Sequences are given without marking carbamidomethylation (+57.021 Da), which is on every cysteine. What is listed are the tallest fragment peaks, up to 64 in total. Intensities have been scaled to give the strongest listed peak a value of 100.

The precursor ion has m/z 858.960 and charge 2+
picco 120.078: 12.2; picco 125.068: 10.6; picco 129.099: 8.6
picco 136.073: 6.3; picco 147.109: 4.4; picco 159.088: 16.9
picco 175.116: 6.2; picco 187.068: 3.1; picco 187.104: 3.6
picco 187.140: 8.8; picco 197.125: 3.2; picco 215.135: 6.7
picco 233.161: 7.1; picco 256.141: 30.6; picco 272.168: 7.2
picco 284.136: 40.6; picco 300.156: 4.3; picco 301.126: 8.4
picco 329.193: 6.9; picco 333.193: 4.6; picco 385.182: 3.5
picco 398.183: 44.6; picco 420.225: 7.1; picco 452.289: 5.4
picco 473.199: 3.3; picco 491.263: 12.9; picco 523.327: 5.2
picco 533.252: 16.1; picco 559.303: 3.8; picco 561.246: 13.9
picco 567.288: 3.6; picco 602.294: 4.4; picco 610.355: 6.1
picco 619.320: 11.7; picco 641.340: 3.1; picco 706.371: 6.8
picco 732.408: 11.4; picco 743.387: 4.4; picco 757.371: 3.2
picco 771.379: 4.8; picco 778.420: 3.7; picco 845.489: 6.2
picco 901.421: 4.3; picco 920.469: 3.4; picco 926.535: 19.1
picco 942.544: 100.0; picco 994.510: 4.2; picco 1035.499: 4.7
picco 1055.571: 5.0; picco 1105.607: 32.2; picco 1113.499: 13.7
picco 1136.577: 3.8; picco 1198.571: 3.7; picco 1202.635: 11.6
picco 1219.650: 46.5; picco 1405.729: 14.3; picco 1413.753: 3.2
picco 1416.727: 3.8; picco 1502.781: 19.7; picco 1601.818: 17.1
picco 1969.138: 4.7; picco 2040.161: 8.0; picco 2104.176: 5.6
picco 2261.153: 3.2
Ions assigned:
333.193 → y2 +WK
420.225 → y3 +S
491.263 → y4 +A
619.320 → y5 +Q
732.408 → y6 +L
845.489 → y7 +L
942.544 → y8 +P
1105.607 → y9 +Y
1219.650 → y10 +N
1405.729 → y11 +W
1502.781 → y12 +P
602.294 → y5-17
743.387 → y12-17^2
757.371 → b6-18
398.183 → int. PWN
452.289 → int. PLLQ
523.327 → int. PLLQA
561.246 → int. PWNY
610.355 → int. PLLQAS
771.379 → int. PWNYPL
Top hit: ITPWNYPLLQASWK
Confidence in the match: very strong, 99%
PTMs: none
Formula: C84H121N19O20
Monoisotopic mass: 1715.9035 Da
Explained intensity: 50%
Backbone bonds with an ion: 11 of 13
From protein: Betaine aldehyde dehydrogenase (gbsA2, A0ABY3Z0N0)
Taxon: Streptomyces rimosus
Stretches of unproven order: I1-T2, W13-K14

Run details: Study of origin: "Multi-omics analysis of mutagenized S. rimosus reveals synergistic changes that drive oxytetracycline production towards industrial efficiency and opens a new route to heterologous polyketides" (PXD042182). Source organism: Streptomyces rimosus subsp. rimosus. Sample conditions: material: cells. The protease here was trypsin. Instrument for these spectra: Q Exactive HF. Where isotope peaks gave a fragment's charge, it was converted to its singly charged m/z.